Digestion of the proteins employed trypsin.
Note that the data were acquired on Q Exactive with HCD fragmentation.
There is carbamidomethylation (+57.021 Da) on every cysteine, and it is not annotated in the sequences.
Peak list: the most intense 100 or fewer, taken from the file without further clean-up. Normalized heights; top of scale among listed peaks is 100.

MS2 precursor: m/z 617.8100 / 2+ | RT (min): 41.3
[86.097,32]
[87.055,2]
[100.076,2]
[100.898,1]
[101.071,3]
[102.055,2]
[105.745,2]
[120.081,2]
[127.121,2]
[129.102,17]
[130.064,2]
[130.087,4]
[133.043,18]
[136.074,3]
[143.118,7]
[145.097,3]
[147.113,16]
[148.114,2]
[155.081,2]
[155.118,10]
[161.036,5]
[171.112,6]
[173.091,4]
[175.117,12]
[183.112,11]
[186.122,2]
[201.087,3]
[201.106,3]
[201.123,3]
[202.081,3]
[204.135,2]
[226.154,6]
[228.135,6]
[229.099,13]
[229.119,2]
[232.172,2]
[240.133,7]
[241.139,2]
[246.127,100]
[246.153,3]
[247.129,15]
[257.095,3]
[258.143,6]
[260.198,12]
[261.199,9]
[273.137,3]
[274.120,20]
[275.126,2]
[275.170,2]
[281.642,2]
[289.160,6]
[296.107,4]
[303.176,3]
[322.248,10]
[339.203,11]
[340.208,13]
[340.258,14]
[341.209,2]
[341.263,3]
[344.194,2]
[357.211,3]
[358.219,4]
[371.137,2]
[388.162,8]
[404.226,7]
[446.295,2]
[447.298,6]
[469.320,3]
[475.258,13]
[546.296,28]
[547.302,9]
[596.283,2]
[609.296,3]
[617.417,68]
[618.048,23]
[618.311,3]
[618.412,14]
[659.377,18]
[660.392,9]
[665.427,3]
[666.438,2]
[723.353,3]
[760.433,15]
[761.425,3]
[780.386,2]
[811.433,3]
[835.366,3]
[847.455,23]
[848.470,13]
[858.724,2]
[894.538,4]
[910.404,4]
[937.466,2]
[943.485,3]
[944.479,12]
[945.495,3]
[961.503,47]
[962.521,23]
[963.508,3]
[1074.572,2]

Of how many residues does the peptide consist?
11 residues.

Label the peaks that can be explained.
175.117: y1+; 303.176: y2+; 404.226: y3+; 475.258: y4+; 546.296: y5+; 659.377: y6+; 760.433: y7+; 847.455: y8+; 961.503: y9+; 1074.572: y10+; 274.120: b2+; 388.162: b3+; 943.485: y9-H2O+; 944.479: y9-NH3+; 371.137: b3-NH3+; 133.043: a1+; 246.127: a2+; 609.296: precursor-NH3++; 145.097: internal-AT-CO; 155.081: internal-AT-H2O; 173.091: internal-AT; 202.081: internal-NS; 357.211: internal-TLAA; 86.097: Imm-L/I; 87.055: Imm-N; 101.071: Imm-Q; 247.129: a2+ iso1; 275.126: b2+ iso1; 547.302: y5+ iso1

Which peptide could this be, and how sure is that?
CLNSTLAATQR
Match probability: 99%